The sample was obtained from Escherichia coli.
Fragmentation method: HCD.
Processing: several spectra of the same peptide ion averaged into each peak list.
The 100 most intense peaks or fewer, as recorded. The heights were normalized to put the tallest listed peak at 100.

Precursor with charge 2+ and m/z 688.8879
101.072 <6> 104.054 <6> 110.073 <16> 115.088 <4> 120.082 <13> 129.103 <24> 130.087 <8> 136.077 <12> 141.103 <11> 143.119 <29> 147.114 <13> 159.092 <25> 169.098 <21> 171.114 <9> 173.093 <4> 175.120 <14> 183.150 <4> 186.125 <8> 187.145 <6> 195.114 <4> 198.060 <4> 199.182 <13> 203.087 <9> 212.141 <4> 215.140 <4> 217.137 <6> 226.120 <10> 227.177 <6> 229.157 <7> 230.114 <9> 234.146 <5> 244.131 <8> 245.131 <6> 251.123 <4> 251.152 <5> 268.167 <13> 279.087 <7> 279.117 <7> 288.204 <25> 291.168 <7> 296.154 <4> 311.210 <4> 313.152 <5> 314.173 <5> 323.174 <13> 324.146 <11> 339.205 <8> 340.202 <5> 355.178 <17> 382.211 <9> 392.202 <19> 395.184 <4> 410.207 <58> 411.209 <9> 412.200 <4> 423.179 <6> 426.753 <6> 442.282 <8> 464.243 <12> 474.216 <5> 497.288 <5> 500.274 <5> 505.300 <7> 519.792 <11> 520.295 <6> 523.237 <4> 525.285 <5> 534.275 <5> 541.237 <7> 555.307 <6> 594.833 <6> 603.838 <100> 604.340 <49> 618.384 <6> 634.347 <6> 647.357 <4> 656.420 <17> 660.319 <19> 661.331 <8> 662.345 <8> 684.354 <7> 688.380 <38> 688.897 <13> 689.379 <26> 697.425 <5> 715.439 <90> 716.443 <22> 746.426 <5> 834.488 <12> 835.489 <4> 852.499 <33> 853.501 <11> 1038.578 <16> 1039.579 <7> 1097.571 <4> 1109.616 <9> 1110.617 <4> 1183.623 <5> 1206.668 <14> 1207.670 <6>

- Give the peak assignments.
  y1 +K = 147.114; y2 +S = 234.146; y3 +G = 291.168; y5 +LT = 505.300; y6 +L = 618.384; y7 +P = 715.439; y8 +H = 852.499; y8^2 = 426.753; y9 +W = 1038.578; y9^2 = 519.792; y10 +A = 1109.616; y10^2 = 555.307; y11 +P = 1206.668; y11^2 = 603.838; b2 +GL = 171.114; b3 +P = 268.167; b4 +A = 339.205; b5 +W = 525.285; b6 +H = 662.345; y1-18 = 129.103; y1-17 = 130.087; y7-18 = 697.425; y8-18 = 834.488; y11-18^2 = 594.833; a2 = 143.119; a4 = 311.210; a5 = 497.288; a6 = 634.347; precursor^2 = 688.897; int PA-28 = 141.103; int PA = 169.098; int LT-28 = 187.145; int LL-28 = 199.182; int LT = 215.140; int LL = 227.177; int WH-28 = 296.154; int WH = 324.146; int PAW = 355.178; int AWH = 395.184; Imm-H = 110.073; Imm-W = 159.092; y9^2+i = 520.295; y11^2+i = 604.340; y7+i = 716.443; y8-18+i = 835.489; y8+i = 853.501; y9+i = 1039.579; y10+i = 1110.617; y11+i = 1207.670

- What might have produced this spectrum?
  GLPAWHPLLTGSK [high]

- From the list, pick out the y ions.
  y1, y2, y3, y5, y6, y7, y8, y9, y10 and y11.